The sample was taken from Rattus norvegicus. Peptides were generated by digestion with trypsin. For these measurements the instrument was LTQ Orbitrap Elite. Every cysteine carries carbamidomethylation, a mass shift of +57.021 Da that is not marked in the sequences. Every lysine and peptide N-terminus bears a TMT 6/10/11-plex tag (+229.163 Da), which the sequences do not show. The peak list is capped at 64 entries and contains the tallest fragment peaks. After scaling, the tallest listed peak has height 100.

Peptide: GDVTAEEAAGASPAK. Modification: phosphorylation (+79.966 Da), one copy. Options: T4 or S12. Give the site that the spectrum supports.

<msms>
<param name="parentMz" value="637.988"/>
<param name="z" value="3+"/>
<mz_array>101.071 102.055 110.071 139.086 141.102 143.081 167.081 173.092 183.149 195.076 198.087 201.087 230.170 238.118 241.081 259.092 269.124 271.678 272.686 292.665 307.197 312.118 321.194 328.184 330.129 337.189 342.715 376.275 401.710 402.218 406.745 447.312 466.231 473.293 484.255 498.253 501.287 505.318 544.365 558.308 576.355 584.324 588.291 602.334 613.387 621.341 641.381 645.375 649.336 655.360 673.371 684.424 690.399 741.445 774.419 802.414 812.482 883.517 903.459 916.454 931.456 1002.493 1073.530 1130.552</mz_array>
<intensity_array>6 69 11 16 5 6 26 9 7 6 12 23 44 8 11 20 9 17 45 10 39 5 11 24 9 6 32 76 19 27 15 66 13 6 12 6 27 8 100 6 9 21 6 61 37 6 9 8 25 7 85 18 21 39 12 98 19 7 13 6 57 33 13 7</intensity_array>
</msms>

For b4 at 602.334, b5 at 673.371 and b6 at 802.414, S12 gives a match and placement on T4 gives none. The location is S12: GDVTAEEAAGAS[Phospho]PAK.

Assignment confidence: 0.99
Marked peaks: y1 = 376.275; y2 = 447.312; y3 = 544.365; y3++ = 272.686; b2 = 402.218; b3 = 501.287; b4 = 602.334; b5 = 673.371; b6 = 802.414; b7 = 931.456; b8 = 1002.493; b9 = 1073.530; b10 = 1130.552; y4-H3PO4 = 613.387; y4-H3PO4++ = 307.197; y5-H3PO4 = 684.424; y5-H3PO4++ = 342.715; y6-H3PO4 = 741.445; y7-H3PO4 = 812.482; y7-H3PO4++ = 406.745; y8-H3PO4 = 883.517; b4-H2O = 584.324; b5-H2O = 655.360; a3 = 473.293; a5 = 645.375; a6 = 774.419; a7 = 903.459; internal-AA = 143.081; internal-TA = 173.092; internal-AE = 201.087; internal-EE-H2O = 241.081; internal-EE = 259.092; internal-AEE-H2O = 312.118; internal-AEE = 330.129; Imm-E = 102.055; intact tag = 230.170